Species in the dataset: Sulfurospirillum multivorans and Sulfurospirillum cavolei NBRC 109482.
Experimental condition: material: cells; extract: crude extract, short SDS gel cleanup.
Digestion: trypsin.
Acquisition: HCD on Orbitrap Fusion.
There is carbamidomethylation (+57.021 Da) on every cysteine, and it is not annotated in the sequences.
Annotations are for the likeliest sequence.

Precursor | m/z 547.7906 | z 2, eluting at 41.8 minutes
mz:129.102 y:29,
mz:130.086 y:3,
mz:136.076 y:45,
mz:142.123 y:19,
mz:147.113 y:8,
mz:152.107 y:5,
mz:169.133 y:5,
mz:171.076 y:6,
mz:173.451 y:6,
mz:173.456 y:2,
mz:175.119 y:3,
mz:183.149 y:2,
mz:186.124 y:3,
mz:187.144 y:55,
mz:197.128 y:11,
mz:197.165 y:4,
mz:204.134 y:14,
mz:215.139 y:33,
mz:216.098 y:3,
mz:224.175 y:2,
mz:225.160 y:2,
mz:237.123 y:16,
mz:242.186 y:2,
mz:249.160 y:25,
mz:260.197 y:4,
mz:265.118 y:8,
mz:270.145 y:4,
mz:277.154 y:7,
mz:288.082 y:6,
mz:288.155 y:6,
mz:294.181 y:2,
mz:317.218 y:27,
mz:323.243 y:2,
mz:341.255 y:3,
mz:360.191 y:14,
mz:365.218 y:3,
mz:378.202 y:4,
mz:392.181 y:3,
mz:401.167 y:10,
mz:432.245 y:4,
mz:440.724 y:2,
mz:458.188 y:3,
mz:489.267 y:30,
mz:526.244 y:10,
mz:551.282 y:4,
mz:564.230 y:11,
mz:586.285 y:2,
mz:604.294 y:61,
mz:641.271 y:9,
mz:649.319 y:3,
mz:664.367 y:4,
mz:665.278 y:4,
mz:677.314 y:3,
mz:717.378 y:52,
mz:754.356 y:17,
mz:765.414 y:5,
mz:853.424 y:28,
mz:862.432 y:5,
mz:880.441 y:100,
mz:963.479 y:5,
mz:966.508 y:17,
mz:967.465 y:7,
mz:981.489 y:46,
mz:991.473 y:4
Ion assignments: 129.102: y1-H2O; 130.086: y1-NH3; 136.076: Imm-Y; 147.113: y1; 186.124: y2-H2O; 187.144: a2; 197.128: b2-H2O; 204.134: y2; 215.139: b2; 237.123: internal TY-CO; 249.160: internal YI-CO; 265.118: internal TY; 277.154: internal YI; 288.082: internal DGD; 317.218: y3; 360.191: b3-H2O; 378.202: b3; 392.181: internal YID; 401.167: internal IDGD; 432.245: y4; 440.724: y8²⁺; 489.267: y5; 586.285: y6-H2O; 604.294: y6; 717.378: y7; 862.432: y8-H2O; 880.441: y8; 963.479: y9-H2O; 981.489: y9
Peptide call: ITYIDGDLGK, secure, 99%
PTMs: none | Elemental formula: C49H79N11O17 | Monoisotopic mass: 1093.5655 Da | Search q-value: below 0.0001 | Observed mass: 1093.567 Da | Stretches of unproven order: none